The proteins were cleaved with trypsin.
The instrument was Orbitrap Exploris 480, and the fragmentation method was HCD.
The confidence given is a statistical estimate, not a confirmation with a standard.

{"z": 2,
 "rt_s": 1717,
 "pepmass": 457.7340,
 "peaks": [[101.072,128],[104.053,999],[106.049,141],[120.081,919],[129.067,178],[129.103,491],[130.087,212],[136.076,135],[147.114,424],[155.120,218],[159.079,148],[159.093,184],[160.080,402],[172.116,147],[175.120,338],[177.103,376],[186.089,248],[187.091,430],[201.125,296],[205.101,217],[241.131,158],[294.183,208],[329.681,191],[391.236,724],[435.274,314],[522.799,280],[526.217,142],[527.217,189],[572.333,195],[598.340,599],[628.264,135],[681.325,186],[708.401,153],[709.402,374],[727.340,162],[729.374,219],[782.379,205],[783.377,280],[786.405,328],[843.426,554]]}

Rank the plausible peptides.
{"AGGMYFLR": "near certain"}

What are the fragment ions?
mz,ion
175.120,y1
435.274,y3
598.340,y4
729.374,y5
786.405,y6
843.426,y7
129.067,b2
186.089,b3
101.072,a2
104.053,Imm-M
120.081,Imm-F
136.076,Imm-Y

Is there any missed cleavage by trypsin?
There are none.

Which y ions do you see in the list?
y1, y3, y4, y5, y6 and y7.

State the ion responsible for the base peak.
For m/z 104.053, the assignment is Imm-M: the immonium ion of methionine.

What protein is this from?
Glycosyl transferase (C3Y92_03585, A0A4V0YQI0, Solidesulfovibrio carbinolicus), residues 286 to 293.